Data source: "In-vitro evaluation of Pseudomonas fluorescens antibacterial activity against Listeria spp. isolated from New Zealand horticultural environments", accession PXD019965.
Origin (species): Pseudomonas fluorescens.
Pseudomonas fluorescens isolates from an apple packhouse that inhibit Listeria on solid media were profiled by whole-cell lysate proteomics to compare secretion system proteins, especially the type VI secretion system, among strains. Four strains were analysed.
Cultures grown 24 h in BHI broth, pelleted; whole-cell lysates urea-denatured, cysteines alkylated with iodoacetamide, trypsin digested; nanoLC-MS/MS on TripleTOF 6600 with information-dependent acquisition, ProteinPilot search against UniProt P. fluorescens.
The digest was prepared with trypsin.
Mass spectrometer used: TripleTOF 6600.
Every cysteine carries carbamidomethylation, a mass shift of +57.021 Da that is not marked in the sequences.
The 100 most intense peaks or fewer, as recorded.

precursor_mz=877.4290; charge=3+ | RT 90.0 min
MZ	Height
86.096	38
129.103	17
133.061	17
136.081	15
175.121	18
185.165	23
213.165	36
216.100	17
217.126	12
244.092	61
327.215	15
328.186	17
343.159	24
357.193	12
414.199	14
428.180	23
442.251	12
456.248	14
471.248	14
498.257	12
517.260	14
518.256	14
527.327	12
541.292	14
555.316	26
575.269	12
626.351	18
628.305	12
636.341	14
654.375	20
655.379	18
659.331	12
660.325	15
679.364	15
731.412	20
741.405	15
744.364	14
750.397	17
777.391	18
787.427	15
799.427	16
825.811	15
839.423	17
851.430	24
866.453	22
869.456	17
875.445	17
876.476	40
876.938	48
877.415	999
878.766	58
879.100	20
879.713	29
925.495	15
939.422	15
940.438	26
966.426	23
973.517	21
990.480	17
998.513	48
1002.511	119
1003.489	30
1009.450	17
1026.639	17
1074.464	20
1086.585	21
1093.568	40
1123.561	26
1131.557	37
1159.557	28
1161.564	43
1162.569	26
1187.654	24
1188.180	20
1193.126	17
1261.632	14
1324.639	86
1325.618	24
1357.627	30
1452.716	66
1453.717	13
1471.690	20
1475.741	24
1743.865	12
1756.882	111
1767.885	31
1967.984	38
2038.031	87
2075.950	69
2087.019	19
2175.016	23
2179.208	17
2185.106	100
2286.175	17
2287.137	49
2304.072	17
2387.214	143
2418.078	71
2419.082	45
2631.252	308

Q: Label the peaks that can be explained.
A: 175.121 = y1; 636.341 = y5; 750.397 = y6; 851.430 = y7; 998.513 = y8; 1161.564 = y9; 1324.639 = y10; 1452.716 = y11; 2038.031 = y18; 2185.106 = y19; 2286.175 = y20; 2387.214 = y21; 244.092 = b2; 875.445 = y15-NH3²⁺; 428.180 = b4-H2O; 216.100 = a2; 86.096 = imm. L/I; 1162.569 = y9 isotope; 1453.717 = y11 isotope

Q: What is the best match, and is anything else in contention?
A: DQTTFATVGTGVKYYFTNNLYAR
Confidence in the match: confident

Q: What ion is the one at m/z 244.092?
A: m/z: 244.092 | Ion: b2 | Description: the first 2 residues (DQ), charge 1+